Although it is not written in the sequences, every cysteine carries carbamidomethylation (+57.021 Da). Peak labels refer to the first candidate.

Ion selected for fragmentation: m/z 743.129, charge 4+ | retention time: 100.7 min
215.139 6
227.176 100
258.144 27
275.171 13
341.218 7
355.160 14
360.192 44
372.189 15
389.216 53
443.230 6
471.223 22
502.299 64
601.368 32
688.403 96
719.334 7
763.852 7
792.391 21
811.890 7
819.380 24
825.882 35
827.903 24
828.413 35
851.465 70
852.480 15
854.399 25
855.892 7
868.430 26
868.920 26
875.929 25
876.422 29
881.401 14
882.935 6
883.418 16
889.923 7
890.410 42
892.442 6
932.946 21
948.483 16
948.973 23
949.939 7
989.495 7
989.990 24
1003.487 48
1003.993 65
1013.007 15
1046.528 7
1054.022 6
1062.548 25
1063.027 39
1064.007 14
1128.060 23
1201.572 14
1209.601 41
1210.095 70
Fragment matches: b2 227.176; y6 688.403; y7 851.465; y22^2+ isotope 1210.095; y19-H2O^2+ 1003.993; y4 502.299; y3 389.216; int PVY 360.192; y22^2+ 1209.601; y5 601.368; y2-NH3 258.144; y20^2+ 1062.548; y16^2+ 827.903; y21^2+ 1128.060; y15^2+ 792.391; y17-NH3^2+ 883.418; y18^2+ 948.483; y3-NH3 372.189; y19^2+ 1013.007; y2 275.171; int LGGI 341.218; y20-NH3^2+ 1054.022; y17-H2O^2+ 882.935
Peptide candidates:
1) LLEPVYMVEIQAPEGALGGIYSVLNQK + a calcium ion in place of two protons (+37.947 Da) (site open): 90%

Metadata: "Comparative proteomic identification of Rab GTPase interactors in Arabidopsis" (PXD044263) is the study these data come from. Organism(s): Arabidopsis thaliana. Sample conditions: strain: Col-0; material: roots; treatment: naphthyl acetic acid; dose: 5 µM; time: 3 days after treatment (17 days growth); medium: 0.3x Murashige and Skoog, 1% sucrose, liquid; extract: anti-GFP co-immunoprecipitation of crosslinked microsomes. The sample was digested using trypsin. What were the spectra measured on? Q Exactive.